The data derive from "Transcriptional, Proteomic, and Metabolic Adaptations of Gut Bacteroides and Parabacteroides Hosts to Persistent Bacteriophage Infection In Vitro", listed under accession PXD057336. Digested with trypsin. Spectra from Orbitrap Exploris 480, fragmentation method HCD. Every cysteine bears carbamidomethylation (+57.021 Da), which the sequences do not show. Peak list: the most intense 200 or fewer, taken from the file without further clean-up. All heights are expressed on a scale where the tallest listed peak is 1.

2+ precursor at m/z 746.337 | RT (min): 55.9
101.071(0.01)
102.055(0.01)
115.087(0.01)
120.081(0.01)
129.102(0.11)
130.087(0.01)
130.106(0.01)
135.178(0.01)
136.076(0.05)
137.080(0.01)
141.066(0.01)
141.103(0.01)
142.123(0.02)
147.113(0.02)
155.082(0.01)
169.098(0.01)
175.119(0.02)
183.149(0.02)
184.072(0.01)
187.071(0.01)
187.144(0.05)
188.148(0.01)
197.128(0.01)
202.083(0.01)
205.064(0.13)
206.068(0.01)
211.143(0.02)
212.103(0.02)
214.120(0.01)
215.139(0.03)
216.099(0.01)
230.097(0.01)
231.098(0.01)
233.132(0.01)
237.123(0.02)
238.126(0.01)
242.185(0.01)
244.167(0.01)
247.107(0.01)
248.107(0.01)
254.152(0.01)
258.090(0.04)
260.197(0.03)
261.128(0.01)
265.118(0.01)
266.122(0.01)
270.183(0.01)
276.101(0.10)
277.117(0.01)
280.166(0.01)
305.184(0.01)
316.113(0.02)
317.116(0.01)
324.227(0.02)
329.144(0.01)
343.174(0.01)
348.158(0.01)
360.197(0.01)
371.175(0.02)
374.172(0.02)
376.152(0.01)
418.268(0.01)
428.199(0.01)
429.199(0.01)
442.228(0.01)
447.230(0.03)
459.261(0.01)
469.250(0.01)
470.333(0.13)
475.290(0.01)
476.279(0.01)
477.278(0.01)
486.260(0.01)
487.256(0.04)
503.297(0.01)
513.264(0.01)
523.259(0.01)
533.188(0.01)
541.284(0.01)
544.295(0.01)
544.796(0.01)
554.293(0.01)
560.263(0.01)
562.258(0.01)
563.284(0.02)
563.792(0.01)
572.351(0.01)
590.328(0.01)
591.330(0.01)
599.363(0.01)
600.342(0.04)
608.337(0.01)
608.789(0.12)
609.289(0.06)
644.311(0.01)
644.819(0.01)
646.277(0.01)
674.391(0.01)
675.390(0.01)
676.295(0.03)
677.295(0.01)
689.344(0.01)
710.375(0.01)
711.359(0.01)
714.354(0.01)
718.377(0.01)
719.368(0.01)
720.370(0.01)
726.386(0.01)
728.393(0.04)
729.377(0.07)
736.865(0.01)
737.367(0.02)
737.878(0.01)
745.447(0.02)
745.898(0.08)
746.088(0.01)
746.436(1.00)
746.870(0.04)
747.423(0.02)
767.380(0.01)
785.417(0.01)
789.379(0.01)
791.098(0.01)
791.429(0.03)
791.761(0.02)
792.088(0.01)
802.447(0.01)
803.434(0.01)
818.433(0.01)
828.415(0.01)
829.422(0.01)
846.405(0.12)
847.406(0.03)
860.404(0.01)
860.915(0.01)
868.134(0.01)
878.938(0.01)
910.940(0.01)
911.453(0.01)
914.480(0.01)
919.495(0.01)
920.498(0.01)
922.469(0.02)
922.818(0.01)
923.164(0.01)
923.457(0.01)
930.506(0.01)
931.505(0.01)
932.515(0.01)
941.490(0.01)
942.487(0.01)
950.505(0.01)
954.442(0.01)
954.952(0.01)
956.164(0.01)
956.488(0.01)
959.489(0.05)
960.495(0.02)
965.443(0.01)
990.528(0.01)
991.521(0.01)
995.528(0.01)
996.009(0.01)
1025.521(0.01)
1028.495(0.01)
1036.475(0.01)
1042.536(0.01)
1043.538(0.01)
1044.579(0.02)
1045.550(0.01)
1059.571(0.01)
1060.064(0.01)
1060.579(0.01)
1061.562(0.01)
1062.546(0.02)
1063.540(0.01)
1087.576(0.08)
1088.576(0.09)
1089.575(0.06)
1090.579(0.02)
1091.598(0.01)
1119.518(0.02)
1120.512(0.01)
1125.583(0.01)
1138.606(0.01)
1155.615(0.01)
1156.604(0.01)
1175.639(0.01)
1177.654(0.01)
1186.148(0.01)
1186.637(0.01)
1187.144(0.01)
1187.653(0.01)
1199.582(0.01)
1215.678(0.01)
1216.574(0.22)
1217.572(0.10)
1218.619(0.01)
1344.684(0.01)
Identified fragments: 175.119 y1 +R, 360.197 y4 +GGA, 447.230 y5 +S, 562.258 y6 +D, 676.295 y7 +N, 789.379 y8 +I, 846.405 y9 +G, 959.489 y10 +I, 1119.518 y11 +C, 560.263 y11++, 1216.574 y12 +P, 608.789 y12++, 644.311 y13++ +A, 205.064 b2 +M(ox)G, 276.101 b3 +A, 533.188 b5 +PC, 343.174 y4-NH3, 141.066 b2-CH4SO, 212.103 b3-CH4SO, 258.090 b3-H2O, 248.107 a3, 184.072 internal-SGG-H2O, 202.083 internal-SGG, 371.175 internal-PCI, 428.199 internal-PCIG, 206.068 b2 13C, 609.289 y12++ 13C, 644.819 y13++ 13C, 677.295 y7 13C, 847.406 y9 13C, 960.495 y10 13C, 1120.512 y11 13C, 1217.572 y12 13C
Rank 1: M(ox)GAPCIGINDSGGAR
Estimated confidence: very strong, 99%
Calculated mass: 1490.6606 Da | Explained intensity: 28% | Cleavages seen: 11 of 14 | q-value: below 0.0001 | Order not shown by the fragments: M1-G2, G12-A14
Probably co-isolated: ITYTEPGVKGDTATNTLKPATVESGATVR, charge 4, m/z 745.14; its peaks: 215.139 b2, 590.328 y6, 719.368 y7, 818.433 y8, 1087.576 y11